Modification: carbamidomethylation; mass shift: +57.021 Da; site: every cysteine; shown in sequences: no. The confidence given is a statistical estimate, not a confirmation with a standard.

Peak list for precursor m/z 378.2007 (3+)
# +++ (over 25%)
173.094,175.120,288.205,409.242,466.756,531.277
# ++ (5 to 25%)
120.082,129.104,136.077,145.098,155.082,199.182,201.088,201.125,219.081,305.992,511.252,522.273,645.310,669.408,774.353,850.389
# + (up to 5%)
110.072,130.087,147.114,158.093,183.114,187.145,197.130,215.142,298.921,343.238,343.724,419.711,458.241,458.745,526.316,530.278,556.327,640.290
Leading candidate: AEDMLREIR, probability 99%
PTMs: none
Theoretical neutral mass: 1131.5706 Da
Precursor mass error: +8.5 ppm
Intensity explained: 65%
Cleavages seen: 6 of 8
Taxon: Homo sapiens
Order not shown by the fragments: L5-E7
Marked peaks:
158.09 y1-NH3+
173.09 a2+
175.12 y1+
201.09 b2+
288.21 y2+
343.72 y5++
409.24 y6++
458.24 y7-NH3++
458.75 y7-NH3++ M+1
466.76 y7++
522.27 y8-H2O++
530.28 int MLRE
531.28 y8++
556.33 y4-NH3+
669.41 y5-NH3+

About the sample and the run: Organism of origin: Homo sapiens. For digestion, trypsin was used. The peptide ions were fragmented by HCD.